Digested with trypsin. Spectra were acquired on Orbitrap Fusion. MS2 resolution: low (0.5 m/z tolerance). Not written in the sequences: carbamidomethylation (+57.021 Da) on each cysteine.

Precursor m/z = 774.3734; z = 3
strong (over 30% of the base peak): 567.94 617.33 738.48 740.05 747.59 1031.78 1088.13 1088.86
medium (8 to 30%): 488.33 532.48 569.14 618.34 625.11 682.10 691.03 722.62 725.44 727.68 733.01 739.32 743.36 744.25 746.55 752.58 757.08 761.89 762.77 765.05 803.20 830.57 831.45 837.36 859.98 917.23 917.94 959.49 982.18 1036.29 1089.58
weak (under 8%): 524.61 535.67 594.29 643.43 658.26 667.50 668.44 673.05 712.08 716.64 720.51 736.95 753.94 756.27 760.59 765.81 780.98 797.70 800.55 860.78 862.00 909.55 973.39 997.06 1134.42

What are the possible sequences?
#1 DHISHCVVDAVEENDLEVLK (almost certain)

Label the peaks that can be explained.
488.33 (y4); 532.48 (b9++); 567.94 (b10++); 594.29 (y10++); 617.33 (b11++); 682.10 (b12++); 716.64 (y6); 736.95 (y13++); 746.55 (b13++); 830.57 (y7); 959.49 (y8); 982.18 (b17++); 1031.78 (b18++); 1088.13 (b19++); 1088.86 (y9); 1134.42 (b10)